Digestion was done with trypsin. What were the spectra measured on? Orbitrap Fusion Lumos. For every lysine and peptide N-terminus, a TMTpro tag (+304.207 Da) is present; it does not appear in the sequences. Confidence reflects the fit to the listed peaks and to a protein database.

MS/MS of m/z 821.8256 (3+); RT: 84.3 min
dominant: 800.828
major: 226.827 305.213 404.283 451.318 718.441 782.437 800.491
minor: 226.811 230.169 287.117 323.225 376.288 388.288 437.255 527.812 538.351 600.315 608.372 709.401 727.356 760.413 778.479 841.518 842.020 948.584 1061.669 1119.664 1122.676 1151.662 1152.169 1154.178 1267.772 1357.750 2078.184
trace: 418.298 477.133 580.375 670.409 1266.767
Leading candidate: VGFIGLGIMGKPM[Oxidation]SK
Certainty: high
Elemental formula: C94[13C]21H194N20[15N]6O27S2
Calculated mass: 2462.4575 Da
Precursor mass error: -1.0 ppm
Bond coverage: 8 of 14
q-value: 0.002
Precursor neutral mass: 2462.455 Da
Peaks accounted for:
305.213: cleaved tag
376.288: a1
404.283: b1
451.318: y1
538.351: y2
580.375: a3
608.372: b3
718.441: y4-CH4SO
778.479: b5
782.437: y4
800.491: parent-CH4SO+++
800.828: parent-CH4SO+++ M+1
841.518: b11++
842.020: b11++ M+1
948.584: b7
1061.669: b8